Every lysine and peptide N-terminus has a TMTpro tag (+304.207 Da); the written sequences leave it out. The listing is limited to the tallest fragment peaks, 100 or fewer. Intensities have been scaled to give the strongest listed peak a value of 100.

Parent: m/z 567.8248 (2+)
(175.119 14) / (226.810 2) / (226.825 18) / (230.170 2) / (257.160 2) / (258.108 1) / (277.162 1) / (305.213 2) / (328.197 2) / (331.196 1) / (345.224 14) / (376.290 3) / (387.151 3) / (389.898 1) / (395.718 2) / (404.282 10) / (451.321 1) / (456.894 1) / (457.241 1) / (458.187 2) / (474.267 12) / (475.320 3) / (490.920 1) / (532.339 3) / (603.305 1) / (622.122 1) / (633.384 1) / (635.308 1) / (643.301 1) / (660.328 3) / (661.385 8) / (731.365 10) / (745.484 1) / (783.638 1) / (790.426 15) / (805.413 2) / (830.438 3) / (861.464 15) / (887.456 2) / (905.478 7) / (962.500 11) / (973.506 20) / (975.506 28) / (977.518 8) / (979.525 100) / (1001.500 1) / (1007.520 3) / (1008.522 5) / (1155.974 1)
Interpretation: VAGEEAVR (99%)
Modifications: only the fixed ones | Calculated mass: 1133.6365 Da | Error: -1.3 ppm | Matched intensity: 35% | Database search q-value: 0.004
Matched peaks:
- y1 +R, 175.119
- y3 +AV, 345.224
- y4 +E, 474.267
- y5 +E, 603.305
- y6 +G, 660.328
- y7 +A, 731.365
- b1 +V, 404.282
- b2 +A, 475.320
- b3 +G, 532.339
- b4 +E, 661.385
- b5 +E, 790.426
- b6 +A, 861.464
- y2-NH3, 257.160
- y3-NH3, 328.197
- y4-NH3, 457.241
- y6-NH3, 643.301
- a1, 376.290
- a4, 633.384
- internal AGE, 258.108
- internal AGEE, 387.151
- intact tag, 305.213

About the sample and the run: Protease for the digest: trypsin. Instrument | Orbitrap Fusion Lumos.